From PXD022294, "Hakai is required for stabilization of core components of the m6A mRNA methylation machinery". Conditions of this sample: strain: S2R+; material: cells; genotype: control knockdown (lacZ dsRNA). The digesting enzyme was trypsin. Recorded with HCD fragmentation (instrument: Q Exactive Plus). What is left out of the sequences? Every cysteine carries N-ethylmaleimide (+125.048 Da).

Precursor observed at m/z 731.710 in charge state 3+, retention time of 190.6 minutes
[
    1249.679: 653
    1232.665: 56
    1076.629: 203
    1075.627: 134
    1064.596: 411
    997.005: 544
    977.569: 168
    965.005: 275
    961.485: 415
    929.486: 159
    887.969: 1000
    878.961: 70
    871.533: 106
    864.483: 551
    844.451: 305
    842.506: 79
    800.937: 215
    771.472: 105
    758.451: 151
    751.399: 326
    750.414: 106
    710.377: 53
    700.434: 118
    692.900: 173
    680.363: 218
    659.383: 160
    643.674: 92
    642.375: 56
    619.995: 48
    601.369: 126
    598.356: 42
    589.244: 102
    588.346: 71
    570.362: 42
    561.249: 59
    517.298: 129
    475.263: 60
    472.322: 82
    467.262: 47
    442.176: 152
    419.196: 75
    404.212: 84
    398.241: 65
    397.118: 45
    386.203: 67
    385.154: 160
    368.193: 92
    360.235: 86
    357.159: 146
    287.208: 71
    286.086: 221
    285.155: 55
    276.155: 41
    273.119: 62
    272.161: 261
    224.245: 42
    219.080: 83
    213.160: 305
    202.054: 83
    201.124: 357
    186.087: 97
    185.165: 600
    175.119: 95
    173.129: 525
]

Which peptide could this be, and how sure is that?
SLAM(+15.99)SSTDTGRDLAAVEALIR (prob. 99%)

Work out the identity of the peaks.
a2 at 173.129, y1 at 175.119, b2 at 201.124, internal AM(+15.99) at 219.080, b3 at 272.161, b4 at 419.196, y4 at 472.322, y5 at 601.369, y12²⁺ at 642.375, y13²⁺ at 692.900, y6 at 700.434, precursor-CH4SO³⁺ at 710.377, y14²⁺ at 750.414, y7 at 771.472, y15²⁺ at 800.937, y8 at 842.506, y16²⁺ at 844.451, y17-H2O²⁺ at 878.961, y17²⁺ at 887.969, y18-CH4SO²⁺ at 929.486, y18²⁺ at 961.485, y19-CH4SO²⁺ at 965.005, y19²⁺ at 997.005

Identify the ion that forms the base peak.
m/z 887.969: y17²⁺, the last 17 residues (SSTDTGRDLAAVEALIR), charge 2+.

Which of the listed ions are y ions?
y1, y4, y5, y6, y7, y8, y12, y13, y14, y15, y16, y17, y18 and y19.

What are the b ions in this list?
b2, b3 and b4.

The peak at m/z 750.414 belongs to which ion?
At m/z 750.414: y14²⁺, corresponding to the last 14 residues (DTGRDLAAVEALIR), charge 2+.